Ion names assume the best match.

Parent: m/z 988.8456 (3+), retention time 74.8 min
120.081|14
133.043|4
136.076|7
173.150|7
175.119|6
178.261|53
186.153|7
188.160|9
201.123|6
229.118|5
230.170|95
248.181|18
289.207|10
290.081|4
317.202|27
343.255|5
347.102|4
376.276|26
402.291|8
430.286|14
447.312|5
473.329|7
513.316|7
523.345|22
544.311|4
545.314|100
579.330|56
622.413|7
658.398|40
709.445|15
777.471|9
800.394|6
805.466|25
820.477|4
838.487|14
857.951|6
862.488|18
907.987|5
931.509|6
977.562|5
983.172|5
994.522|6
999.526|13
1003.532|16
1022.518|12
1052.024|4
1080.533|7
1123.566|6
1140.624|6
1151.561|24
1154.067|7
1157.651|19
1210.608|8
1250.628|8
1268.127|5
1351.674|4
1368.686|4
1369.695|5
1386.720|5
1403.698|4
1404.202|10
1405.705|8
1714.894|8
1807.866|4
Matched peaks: [(120.081, "Imm-F"), (133.043, "Imm-C(cam)"), (136.076, "Imm-Y"), (201.123, "VT internal"), (229.118, "LD internal"), (230.170, "whole tag"), (289.207, "a1"), (290.081, "C[Carbamidomethyl]E internal"), (317.202, "b1"), (347.102, "GC[Carbamidomethyl]E internal"), (376.276, "y1"), (402.291, "a2"), (430.286, "b2"), (523.345, "y2"), (545.314, "b3"), (579.330, "y7^2"), (622.413, "y3"), (658.398, "b4"), (709.445, "y4"), (777.471, "a5"), (805.466, "b5"), (820.477, "y5-H2O"), (838.487, "y5"), (857.951, "y12^2"), (862.488, "b6"), (977.562, "y6-NH3"), (983.172, "parent-NH3^3"), (994.522, "a7"), (1022.518, "b7"), (1052.024, "y15^2"), (1080.533, "y16^2"), (1123.566, "a8"), (1140.624, "y7-NH3"), (1151.561, "b8"), (1154.067, "y17^2"), (1157.651, "y7"), (1210.608, "y18^2"), (1250.628, "b9"), (1268.127, "y19^2"), (1351.674, "b10"), (1369.695, "y9-NH3"), (1386.720, "y9"), (1714.894, "y12"), (1807.866, "b14")]
Top hit: [TMT6plex]-SLDLFGC[Carbamidomethyl]EVTNLNDYRESVFK[TMT6plex] (99%)
Chemical formula: C126[13C]8H208N30[15N]2O41S
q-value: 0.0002
Measured neutral mass: 2963.515 Da
Residues whose order the peaks leave open: N11-L12, N13-D14, Y15-R16

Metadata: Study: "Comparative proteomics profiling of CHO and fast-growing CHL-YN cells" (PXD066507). The sample derives from Cricetulus griseus. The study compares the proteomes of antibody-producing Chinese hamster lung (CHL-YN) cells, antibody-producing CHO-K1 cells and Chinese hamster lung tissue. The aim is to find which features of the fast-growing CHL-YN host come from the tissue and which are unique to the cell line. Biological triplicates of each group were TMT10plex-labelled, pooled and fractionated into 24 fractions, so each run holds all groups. Conditions of this sample: tmt channels: CHO-K1-IgG cells, CHL-YN-IgG cells, lung tissue (triplicates); fraction: 12. The proteins were cleaved with trypsin. Fragmentation by HCD; spectra measured on Orbitrap Fusion Lumos.